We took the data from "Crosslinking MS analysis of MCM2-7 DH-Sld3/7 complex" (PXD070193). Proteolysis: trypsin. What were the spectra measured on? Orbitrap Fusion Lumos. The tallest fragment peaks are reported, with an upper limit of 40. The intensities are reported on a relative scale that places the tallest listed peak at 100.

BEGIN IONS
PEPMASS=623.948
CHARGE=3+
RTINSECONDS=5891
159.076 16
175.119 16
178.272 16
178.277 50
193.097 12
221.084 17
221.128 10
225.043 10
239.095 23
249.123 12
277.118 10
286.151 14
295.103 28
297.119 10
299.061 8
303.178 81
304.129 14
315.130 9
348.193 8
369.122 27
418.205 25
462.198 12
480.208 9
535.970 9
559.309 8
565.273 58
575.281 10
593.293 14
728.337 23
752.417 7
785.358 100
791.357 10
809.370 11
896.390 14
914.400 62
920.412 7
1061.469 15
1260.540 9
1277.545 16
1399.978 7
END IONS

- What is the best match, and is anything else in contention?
  SASSFLDTFEGYFDQR
Confidence in the match: 0.99

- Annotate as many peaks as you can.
  m/z 175.119: y(1)
m/z 303.178: y(2)
m/z 418.205: y(3)
m/z 565.273: y(4)
m/z 728.337: y(5)
m/z 785.358: y(6)
m/z 914.400: y(7)
m/z 1061.469: y(8)
m/z 1277.545: y(10)
m/z 159.076: b(2)
m/z 480.208: b(5)
m/z 593.293: b(6)
m/z 809.370: b(8)
m/z 286.151: y(2)-NH3
m/z 896.390: y(7)-H2O
m/z 315.130: b(4)-H2O
m/z 462.198: b(5)-H2O
m/z 575.281: b(6)-H2O
m/z 791.357: b(8)-H2O
m/z 221.128: int. TF-CO
m/z 249.123: int. TF
m/z 277.118: int. FE
m/z 348.193: int. SFL